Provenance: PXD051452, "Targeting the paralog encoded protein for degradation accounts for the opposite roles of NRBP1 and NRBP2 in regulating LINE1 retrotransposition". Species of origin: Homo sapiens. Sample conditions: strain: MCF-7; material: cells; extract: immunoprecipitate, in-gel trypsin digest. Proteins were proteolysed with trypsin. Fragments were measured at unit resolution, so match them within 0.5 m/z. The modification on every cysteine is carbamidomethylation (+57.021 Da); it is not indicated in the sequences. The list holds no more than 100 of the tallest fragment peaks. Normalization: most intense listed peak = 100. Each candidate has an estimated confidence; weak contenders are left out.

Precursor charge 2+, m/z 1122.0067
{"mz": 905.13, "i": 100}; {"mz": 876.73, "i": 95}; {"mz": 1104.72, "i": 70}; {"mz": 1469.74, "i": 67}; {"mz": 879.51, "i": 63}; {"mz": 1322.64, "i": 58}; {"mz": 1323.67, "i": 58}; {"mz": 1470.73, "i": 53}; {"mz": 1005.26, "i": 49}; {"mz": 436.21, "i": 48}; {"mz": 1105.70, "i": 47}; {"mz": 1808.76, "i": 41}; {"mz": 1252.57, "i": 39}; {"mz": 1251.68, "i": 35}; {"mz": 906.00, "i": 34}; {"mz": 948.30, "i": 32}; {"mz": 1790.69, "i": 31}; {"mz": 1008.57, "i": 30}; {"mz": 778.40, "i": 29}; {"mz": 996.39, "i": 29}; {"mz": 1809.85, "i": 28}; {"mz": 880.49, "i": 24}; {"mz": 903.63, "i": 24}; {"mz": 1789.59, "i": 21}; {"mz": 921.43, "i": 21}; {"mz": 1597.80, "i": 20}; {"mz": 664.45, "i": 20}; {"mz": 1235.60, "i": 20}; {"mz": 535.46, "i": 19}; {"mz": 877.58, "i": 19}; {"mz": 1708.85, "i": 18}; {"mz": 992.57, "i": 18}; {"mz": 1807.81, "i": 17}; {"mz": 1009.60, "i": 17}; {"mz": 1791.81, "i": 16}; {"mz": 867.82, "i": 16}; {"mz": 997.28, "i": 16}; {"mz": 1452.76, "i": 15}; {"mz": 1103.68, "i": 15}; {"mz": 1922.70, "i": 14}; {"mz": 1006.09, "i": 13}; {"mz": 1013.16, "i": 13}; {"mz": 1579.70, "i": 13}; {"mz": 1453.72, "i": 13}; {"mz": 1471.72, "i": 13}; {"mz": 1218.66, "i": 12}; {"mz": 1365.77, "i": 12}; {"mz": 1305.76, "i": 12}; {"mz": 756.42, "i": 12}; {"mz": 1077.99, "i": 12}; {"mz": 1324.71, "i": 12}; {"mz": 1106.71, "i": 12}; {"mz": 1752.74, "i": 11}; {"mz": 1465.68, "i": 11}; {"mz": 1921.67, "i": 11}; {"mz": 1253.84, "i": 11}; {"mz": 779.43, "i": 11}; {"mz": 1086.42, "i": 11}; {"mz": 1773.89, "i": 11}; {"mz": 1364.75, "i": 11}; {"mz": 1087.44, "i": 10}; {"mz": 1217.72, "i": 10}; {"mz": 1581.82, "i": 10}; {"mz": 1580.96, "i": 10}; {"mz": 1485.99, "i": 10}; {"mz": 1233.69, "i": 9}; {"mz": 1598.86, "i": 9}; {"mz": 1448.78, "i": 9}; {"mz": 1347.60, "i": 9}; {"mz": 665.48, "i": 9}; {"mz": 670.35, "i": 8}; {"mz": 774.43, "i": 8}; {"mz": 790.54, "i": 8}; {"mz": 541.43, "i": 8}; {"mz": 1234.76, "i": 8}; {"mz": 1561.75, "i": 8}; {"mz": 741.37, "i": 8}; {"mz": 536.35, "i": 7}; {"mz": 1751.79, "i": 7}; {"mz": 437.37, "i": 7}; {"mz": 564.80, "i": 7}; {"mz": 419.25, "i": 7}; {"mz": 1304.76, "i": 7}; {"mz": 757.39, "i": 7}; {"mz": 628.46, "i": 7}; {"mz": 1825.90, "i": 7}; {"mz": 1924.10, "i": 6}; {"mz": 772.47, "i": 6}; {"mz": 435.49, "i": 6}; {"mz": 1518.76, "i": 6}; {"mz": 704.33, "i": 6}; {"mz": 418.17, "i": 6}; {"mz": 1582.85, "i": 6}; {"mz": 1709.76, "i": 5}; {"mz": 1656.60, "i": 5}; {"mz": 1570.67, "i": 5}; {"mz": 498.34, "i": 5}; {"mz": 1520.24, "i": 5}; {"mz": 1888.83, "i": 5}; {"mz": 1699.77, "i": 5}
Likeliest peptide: AM[+31.9898]LSGPGQFAENETNEVNFR - 90%
Formula: C94H143N27O35S; Calculated mass: 2241.9961 Da; Explained intensity: 60%; Protein: Elongin-C (ELOC, Q15369); Protein's organism: Homo sapiens; Observed mass: 2241.999 Da
Peaks accounted for: {"419.25": "y3-17", "436.21": "y3", "437.37": "y3 iso1", "535.46": "y4", "536.35": "y4 iso1", "628.46": "b7-18", "664.45": "y5", "665.48": "y5 iso1", "756.42": "b8-18", "774.43": "b8", "778.40": "y6", "779.43": "y6 iso1", "876.73": "y15(2+)", "879.51": "y7", "880.49": "y7 iso1", "905.13": "y16(2+)", "921.43": "b9", "948.30": "y17(2+)", "992.57": "b10", "1005.26": "y18(2+)", "1008.57": "y8", "1009.60": "y8 iso1", "1086.42": "y19(2+)", "1235.60": "b12", "1251.68": "y10", "1304.76": "y11-18", "1322.64": "y11", "1323.67": "y11 iso1", "1347.60": "b13-17", "1364.75": "b13", "1465.68": "b14", "1469.74": "y12", "1470.73": "y12 iso1", "1561.75": "b15-18", "1579.70": "b15", "1597.80": "y13", "1598.86": "y13 iso1", "1708.85": "b16", "1709.76": "b16 iso1", "1751.79": "y15", "1807.81": "b17", "1808.76": "y16", "1809.85": "y16 iso1"}